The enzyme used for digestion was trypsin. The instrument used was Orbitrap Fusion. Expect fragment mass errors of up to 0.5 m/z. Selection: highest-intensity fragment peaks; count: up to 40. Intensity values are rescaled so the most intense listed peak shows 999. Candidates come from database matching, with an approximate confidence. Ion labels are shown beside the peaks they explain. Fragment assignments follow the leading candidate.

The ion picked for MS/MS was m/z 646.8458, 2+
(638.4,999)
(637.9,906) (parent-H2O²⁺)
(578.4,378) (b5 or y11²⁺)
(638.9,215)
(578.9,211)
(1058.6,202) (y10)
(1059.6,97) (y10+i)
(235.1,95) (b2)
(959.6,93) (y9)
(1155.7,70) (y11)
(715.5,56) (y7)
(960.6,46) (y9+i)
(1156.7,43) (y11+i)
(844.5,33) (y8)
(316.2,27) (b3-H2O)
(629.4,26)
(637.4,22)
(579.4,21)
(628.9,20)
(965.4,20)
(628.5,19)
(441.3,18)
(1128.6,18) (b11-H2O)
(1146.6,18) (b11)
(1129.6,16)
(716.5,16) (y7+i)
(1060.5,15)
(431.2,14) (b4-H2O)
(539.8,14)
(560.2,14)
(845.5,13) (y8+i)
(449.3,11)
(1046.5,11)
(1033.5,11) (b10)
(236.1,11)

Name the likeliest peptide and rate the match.
HPVDEPLSTGLK
How sure: 99%